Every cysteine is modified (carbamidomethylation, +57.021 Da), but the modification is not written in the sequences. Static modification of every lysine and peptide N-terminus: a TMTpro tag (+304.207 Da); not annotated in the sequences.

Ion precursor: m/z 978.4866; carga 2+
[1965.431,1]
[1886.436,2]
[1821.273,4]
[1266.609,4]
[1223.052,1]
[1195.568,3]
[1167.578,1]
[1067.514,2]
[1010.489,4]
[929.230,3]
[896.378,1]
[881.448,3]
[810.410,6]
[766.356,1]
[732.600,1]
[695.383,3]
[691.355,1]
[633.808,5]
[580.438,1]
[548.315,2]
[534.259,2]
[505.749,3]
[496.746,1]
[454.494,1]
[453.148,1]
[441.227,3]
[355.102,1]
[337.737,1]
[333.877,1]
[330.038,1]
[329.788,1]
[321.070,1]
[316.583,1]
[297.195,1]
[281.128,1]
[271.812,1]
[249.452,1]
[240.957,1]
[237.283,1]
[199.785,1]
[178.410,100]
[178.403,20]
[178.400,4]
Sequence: GWFDAEGQALDGVSIS
Assignment confidence: 90%
Molecular formula: C81[13C]7H131N19[15N]2O29 | Mass error: -0.5 ppm | Matched intensity: 13% | Bond coverage: 8 of 15 | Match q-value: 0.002 | Protein match: Replication protein A 70 kDa DNA-binding subunit (RPA1, P27694) | Taxon: Homo sapiens | Neutral mass: 1954.959 Da
Ion assignments:
mz,ion
810.410,b4
1010.489,b6
1266.609,b9
1195.568,b8
881.448,b5
695.383,b3
548.315,b2
1067.514,b7
1167.578,a8

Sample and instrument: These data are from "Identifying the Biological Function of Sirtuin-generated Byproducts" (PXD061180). Sample source (organism): Homo sapiens. Experimental condition: strain: HCT116; material: cell lysate; extract: soluble fraction after 48-58 °C heat gradient; multiplexed treatments: water control, O-acetyl-ADP-ribose, ADP-ribose, nicotinamide, NAD, AMP (1 mM each). Proteins were subjected to digestion with trypsin. These are HCD spectra acquired on Orbitrap Fusion Lumos.